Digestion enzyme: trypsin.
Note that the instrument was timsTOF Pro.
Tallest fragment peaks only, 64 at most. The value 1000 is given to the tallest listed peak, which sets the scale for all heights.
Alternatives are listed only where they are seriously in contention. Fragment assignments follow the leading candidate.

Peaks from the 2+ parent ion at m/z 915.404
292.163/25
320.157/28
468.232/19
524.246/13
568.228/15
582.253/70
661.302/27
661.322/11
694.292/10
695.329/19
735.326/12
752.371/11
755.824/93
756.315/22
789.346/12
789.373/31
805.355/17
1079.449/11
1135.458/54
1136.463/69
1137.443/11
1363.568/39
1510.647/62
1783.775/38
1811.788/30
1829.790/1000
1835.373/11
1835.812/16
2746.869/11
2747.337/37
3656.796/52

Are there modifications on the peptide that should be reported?
Yes, the peptide has carbamidomethylation on the N-terminus and carbamidomethylation on C7.

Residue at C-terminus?
Arginine (R).

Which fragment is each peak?
524.246,y4
661.302,y5
789.373,y6
1135.458,y9
568.228,y9(2+)
1510.647,y12
755.824,y12(2+)
805.355,y13(2+)
320.157,b2
582.253,b4
695.329,b5
752.371,b6
1363.568,b11
292.163,a2
1829.790,p
1136.463,y9 13C

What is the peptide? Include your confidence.
(cam)-YVFDIGC(cam)EQHGEYR
Match probability: 85%
Runners-up: something unlisted (confidence 15%)

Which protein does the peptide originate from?
Radial spoke head 1 homolog (Rsph1, Q8VIG3), residues 174 to 187.

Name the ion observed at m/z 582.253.
The peak at m/z 582.253 belongs to b4, i.e. the first 4 residues (YVFD), charge 1+.

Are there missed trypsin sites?
No missed cleavages.

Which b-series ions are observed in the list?
b2, b4, b5, b6 and b11.